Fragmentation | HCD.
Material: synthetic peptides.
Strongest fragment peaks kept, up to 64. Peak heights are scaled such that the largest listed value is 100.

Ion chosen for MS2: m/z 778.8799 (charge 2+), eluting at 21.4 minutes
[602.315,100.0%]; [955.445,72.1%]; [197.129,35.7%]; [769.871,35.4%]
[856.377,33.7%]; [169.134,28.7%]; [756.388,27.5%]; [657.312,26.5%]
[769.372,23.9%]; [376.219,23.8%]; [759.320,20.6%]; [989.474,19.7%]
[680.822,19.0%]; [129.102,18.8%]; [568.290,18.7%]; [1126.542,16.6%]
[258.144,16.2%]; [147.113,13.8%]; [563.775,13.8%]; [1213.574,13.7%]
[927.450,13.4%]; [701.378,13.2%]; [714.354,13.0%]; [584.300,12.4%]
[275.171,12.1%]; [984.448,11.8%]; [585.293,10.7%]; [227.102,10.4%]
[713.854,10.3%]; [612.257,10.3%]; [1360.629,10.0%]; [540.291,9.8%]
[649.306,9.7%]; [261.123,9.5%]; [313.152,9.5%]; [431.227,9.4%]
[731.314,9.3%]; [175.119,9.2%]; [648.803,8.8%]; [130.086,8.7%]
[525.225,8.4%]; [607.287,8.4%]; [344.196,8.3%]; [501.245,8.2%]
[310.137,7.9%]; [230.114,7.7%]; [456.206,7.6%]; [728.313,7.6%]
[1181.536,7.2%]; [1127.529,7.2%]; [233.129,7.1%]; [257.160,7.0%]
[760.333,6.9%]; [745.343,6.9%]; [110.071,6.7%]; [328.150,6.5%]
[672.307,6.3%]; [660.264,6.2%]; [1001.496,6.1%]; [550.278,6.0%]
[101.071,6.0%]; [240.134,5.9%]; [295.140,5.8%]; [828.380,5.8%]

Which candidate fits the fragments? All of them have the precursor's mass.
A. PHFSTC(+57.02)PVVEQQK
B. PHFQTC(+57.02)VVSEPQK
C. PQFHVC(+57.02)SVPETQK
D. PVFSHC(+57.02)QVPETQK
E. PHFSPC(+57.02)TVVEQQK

PVFSHC(+57.02)QVPETQK, labeled D.

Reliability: very high, 99%
Identified fragments: 101.071 (Q immonium), 110.071 (H immonium), 129.102 (y1-18), 130.086 (y1-17), 147.113 (y1), 169.134 (a2), 197.129 (b2), 227.102 (PE internal), 230.114 (TQ internal), 257.160 (y2-18), 258.144 (y2-17), 275.171 (y2), 310.137 (PET-18 internal), 328.150 (PET internal), 344.196 (b3), 376.219 (y3), 431.227 (b4), 456.206 (PETQ internal), 525.225 (HC(+57.02)QV internal), 540.291 (a5), 550.278 (b5-18), 563.775 (y9(2+)), 568.290 (b5), 584.300 (y5-18), 585.293 (y5-17), 602.315 (y5), 607.287 (y10(2+)), 672.307 (y11-17(2+)), 680.822 (y11(2+)), 701.378 (y6), 728.313 (b6), 769.871 (precursor-18(2+)), 828.380 (a7), 856.377 (b7), 927.450 (a8), 955.445 (b8), 989.474 (y8), 1126.542 (y9), 1181.536 (b10), 1213.574 (y10), 1360.629 (y11)